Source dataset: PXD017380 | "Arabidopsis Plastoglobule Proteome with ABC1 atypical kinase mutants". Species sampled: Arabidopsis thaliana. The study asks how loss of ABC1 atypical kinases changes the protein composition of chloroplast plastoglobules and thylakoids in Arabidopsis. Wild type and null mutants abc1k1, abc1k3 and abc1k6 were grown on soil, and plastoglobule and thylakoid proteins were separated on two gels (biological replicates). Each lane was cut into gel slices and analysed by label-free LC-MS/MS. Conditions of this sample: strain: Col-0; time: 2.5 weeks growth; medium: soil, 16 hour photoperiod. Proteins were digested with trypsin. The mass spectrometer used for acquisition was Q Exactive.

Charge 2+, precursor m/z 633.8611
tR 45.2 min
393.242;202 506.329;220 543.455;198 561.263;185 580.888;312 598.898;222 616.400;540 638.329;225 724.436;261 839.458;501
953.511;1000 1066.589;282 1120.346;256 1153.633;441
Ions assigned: 393.242 [y3 +VFK], 506.329 [y4 +L], 724.436 [y6 +FA], 839.458 [y7 +D], 953.511 [y8 +N], 1066.589 [y9 +L], 1153.633 [y10 +S]
Assignment: LSLNDFALVFK (confidence 0.99)
Chemical formula: C61H95N13O16 | Precursor mass error: +4.5 ppm | Explained intensity: 60% | Cleavages seen: 7 of 10 | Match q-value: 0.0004 | Neutral mass: 1265.708 Da | Stretches of unproven order: F6-A7, V9-K11